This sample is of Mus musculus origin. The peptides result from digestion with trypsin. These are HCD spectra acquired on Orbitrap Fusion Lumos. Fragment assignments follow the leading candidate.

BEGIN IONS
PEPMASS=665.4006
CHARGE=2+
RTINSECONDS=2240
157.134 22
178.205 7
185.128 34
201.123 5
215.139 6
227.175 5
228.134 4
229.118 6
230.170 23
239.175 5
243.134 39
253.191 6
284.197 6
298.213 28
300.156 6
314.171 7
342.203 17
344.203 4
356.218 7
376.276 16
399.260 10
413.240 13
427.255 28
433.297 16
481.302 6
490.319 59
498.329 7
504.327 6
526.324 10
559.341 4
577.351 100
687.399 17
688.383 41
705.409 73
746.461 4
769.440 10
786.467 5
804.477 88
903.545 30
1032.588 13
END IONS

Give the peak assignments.
- 577.351: y4
- 804.477: y6
- 705.409: y5
- 490.319: y3
- 688.383: y5-NH3
- 243.134: LE internal
- 185.128: b2
- 903.545: y7
- 427.255: b4
- 298.213: b3
- 230.170: whole tag
- 157.134: a2
- 687.399: y5-H2O
- 342.203: LEV internal
- 376.276: y1
- 433.297: y2
- 1032.588: y8
- 399.260: a4
- 526.324: b5
- 356.218: LLE internal
- 498.329: a5
- 229.118: EV internal
- 215.139: LE-CO internal
- 227.175: LL internal
- 201.123: EV-CO internal
- 786.467: y6-H2O
- 228.134: VQ internal
- 344.203: y5-H2O 2+
- 559.341: y4-H2O

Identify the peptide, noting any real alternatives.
{"ALLEVVQSGGK(tmt)": "very high, 99%"}

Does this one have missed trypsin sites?
Zero missed sites.

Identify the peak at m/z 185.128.
The identity of the m/z 185.128 peak is b2: the first 2 residues (AL), charge 1+.